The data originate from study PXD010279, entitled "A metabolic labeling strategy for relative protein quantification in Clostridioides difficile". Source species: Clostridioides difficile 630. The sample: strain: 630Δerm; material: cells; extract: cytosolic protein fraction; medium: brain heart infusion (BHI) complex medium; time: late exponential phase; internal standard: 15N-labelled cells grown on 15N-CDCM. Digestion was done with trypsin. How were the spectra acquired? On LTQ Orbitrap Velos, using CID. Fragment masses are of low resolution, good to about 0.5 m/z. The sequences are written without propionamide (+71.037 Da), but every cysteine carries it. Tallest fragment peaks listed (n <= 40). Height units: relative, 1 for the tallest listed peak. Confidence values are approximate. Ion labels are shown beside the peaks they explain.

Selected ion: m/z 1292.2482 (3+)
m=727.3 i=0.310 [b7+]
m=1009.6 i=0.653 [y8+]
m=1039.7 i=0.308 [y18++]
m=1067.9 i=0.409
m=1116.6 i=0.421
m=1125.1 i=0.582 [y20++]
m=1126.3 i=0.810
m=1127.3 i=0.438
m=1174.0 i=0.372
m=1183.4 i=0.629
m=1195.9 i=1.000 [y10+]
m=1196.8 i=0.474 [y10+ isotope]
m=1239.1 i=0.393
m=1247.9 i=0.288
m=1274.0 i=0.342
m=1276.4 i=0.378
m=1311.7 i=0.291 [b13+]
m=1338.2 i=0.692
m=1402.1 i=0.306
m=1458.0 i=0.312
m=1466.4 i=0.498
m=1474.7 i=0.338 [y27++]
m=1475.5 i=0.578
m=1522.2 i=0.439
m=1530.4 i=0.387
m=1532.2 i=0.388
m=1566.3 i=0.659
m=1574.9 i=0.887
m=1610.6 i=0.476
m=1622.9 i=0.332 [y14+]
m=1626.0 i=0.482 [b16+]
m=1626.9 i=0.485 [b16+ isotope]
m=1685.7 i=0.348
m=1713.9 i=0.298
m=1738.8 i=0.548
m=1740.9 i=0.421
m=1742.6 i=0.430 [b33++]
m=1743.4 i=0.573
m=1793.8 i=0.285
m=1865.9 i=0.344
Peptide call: AAQEQQAAQGAEQAQDNGPKDDNVVDADFKEVDEDK selected as M+1 [65%]; else AAQEQQAAQGAEQAQDN(deam)GPKDDNVVDADFKEVDEDK [20%]; else none of these [15%]
Deamidation and a 13C precursor both add about 1 Da.
Source protein: Chaperone protein DnaK (dnaK, Q182E8) | Position in protein: 580-615